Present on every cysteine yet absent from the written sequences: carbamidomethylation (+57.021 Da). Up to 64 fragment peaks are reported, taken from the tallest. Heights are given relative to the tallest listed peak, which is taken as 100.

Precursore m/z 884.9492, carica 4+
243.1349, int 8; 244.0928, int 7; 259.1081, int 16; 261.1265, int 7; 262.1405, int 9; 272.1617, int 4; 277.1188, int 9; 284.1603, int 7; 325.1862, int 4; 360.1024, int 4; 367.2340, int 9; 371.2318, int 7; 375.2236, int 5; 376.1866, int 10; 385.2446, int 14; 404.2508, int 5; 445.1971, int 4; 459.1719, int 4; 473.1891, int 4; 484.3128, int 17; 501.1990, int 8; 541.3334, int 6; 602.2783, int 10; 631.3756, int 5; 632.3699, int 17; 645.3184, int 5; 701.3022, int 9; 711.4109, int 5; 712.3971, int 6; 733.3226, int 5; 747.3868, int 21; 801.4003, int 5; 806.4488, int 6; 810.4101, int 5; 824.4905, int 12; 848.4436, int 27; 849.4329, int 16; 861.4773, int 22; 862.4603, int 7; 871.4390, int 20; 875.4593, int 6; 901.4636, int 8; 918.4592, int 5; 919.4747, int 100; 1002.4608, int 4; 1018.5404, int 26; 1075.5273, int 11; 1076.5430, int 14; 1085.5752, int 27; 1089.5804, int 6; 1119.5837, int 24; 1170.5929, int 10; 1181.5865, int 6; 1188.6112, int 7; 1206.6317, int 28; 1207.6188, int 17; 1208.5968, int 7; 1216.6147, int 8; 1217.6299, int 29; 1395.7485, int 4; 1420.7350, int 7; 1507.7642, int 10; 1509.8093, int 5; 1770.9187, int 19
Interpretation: VITAVGSTIQDMIEVEDDLSTLSTVATDSGLIDK (confidence 0.90)
Precursor error: -0.7 ppm | Explained intensity: 56% | Bonds covered: 16 of 33 | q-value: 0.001 | Source protein: Periostin (postnb, A0A0R4IS83) | Neutral mass: 3535.768 Da | Order not shown by the fragments: V1-A4, S7-D11, I13-L19, T21-L22, S29-L31, D33-K34
Identified fragments:
243.1349 → int. IE
244.0928 → int. QD
262.1405 → y(2)
272.1617 → int. TAV
360.1024 → int. EDD
367.2340 → b(4)-18
371.2318 → int. SGLI
375.2236 → y(3)
385.2446 → b(4)
459.1719 → int. VEDD
473.1891 → int. EVED
484.3128 → b(5)
541.3334 → b(6)
632.3699 → y(6)
711.4109 → b(8)-18
747.3868 → y(7)
824.4905 → b(9)-18
848.4436 → y(8)
901.4636 → y(9)-18
919.4747 → y(9)
1018.5404 → y(10)
1085.5752 → b(11)
1119.5837 → y(11)
1188.6112 → y(12)-18
1206.6317 → y(12)
1216.6147 → b(12)
1420.7350 → y(14)
1507.7642 → y(15)

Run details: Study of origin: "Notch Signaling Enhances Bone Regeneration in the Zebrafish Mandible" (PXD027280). This one is from Danio rerio. Sample details: material: regenerating mandible tissue. Proteins were cut into peptides with trypsin. MS instrument: Q Exactive HF. Fragments with a clear isotope pattern were recalculated as singly charged ions.